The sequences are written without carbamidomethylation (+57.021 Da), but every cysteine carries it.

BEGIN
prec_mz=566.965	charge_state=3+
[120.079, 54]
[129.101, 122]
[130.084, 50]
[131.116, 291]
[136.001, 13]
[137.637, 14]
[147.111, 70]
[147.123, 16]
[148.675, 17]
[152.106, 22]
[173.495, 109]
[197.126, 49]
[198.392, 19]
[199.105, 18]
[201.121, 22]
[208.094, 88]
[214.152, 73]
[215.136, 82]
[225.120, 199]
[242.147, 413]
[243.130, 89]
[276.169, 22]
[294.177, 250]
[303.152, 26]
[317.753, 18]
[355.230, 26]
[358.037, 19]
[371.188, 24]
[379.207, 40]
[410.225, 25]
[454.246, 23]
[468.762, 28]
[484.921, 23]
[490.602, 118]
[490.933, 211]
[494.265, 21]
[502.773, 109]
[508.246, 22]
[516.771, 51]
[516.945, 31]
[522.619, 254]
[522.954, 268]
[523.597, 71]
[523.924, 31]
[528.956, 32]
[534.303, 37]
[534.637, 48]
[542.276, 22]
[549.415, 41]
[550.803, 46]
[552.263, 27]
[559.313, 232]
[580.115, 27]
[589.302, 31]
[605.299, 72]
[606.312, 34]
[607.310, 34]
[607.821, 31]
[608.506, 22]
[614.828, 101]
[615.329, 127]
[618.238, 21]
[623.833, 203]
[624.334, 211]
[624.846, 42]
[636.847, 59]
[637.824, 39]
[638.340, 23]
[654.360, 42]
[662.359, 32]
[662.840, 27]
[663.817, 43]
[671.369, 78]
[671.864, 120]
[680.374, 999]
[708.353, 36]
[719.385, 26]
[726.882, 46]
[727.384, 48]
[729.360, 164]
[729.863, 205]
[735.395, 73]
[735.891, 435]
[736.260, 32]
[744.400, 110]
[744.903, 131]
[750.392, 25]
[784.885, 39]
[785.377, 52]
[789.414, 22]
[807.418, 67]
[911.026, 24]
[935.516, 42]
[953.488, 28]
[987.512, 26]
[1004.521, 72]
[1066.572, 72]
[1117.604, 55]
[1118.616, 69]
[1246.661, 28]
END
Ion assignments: [(147.11, "y1 +K"), (294.18, "y2 +F"), (552.26, "y4 +EE"), (708.35, "y5 +R"), (807.42, "y6 +V"), (935.52, "y7 +K"), (729.36, "y11++"), (242.15, "b2 +LQ"), (355.23, "b3 +L"), (129.10, "y1-H2O"), (130.08, "y1-NH3"), (276.17, "y2-H2O"), (789.41, "y6-H2O"), (502.77, "y8-H3PO4++"), (559.31, "y9-H3PO4++"), (1246.66, "y10-H3PO4"), (623.83, "y10-H3PO4++"), (663.82, "y10-H2O++"), (680.37, "y11-H3PO4++"), (744.40, "y12-H3PO4++"), (784.89, "y12-NH3++"), (225.12, "b2-NH3"), (654.36, "b11-H3PO4++"), (214.15, "a2"), (534.30, "precursor-H3PO4+++"), (215.14, "int(LE-CO)"), (243.13, "int(LE)"), (371.19, "int(QLE)"), (508.25, "int(LS[Phospho]KV)"), (120.08, "imm(F)"), (534.64, "precursor-H3PO4+++ iso1"), (624.33, "y10-H3PO4++ iso1"), (624.85, "y10-H3PO4++ iso2"), (729.86, "y11++ iso1"), (744.90, "y12-H3PO4++ iso1"), (785.38, "y12-NH3++ iso1")]
Leading candidate: LQLELS[Phospho]KVREEFK
Reliability: very strong, 99%
Lower-ranked matches: none in contention
PTMs: phosphorylation on S6
Chemical formula: C73H124N19O25P
Bonds covered: 8 of 12
Protein: Prelamin-A/C (LMNA, P02545)
Measured neutral mass: 1697.873 Da

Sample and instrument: Species of origin: Homo sapiens. Tandem mass spectra were obtained on Orbitrap Fusion.